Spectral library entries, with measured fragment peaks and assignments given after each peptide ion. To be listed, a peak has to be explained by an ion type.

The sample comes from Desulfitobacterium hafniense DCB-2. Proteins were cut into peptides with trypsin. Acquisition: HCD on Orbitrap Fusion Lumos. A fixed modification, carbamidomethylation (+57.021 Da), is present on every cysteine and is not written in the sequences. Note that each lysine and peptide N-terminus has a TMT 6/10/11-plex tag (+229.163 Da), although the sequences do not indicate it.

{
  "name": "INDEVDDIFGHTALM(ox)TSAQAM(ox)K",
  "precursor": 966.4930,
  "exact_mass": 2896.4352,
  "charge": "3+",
  "peakList": [[110.072, 402, "immonium H"], [120.082, 82, "immonium F"], [167.094, 104, "internal-GH-CO"], [173.093, 14, "internal-TA"], [195.089, 82, "internal-GH"], [221.105, 39, "internal-HT-H2O"], [230.079, 16, "internal-ND"], [230.172, 360, "tag ion"], [239.116, 63, "internal-HT"], [278.127, 44, "internal-GHT-H2O"], [296.137, 40, "internal-GHT"], [310.153, 19, "internal-HTA"], [315.262, 67, "a1"], [342.159, 27, "internal-FGH"], [343.257, 93, "b1"], [359.122, 23, "internal-NDE"], [367.176, 24, "internal-GHTA"], [376.279, 159, "y1"], [457.301, 54, "b2"], [459.317, 153, "y2-CH4SO"], [523.315, 31, "y2"], [530.354, 150, "y3-CH4SO"], [572.329, 273, "b3"], [594.353, 38, "y3"], [658.414, 91, "y4-CH4SO"], [673.376, 35, "a4"], [701.372, 256, "b4"], [722.412, 27, "y4"], [729.451, 104, "y5-CH4SO"], [742.870, 67, "b11++"], [772.446, 28, "a5"], [784.389, 122, "b12-H2O++"], [793.394, 100, "b12++"], [793.451, 22, "y5"], [800.442, 108, "b5"], [816.484, 163, "y6-CH4SO"], [819.908, 77, "b13-H2O++"], [828.913, 51, "b13++"], [876.449, 15, "b14-H2O++"], [880.483, 50, "y6"], [885.456, 23, "b14++"], [915.469, 220, "b6"], [917.532, 152, "y7-CH4SO"], [981.530, 36, "y7"], [1012.487, 41, "b7-H2O"], [1013.476, 40, "b7-NH3"], [1030.497, 1000, "b7"], [1064.568, 60, "y8-CH4SO"], [1115.586, 40, "a8"], [1125.571, 18, "b8-H2O"], [1143.581, 296, "b8"], [1177.653, 30, "y9-CH4SO"], [1248.690, 40, "y10-CH4SO"], [1262.655, 53, "a9"], [1290.650, 185, "b9"], [1329.659, 14, "b10-H2O"], [1330.653, 17, "b10-NH3"], [1347.672, 332, "b10"]]
}
Est. probability: 0.99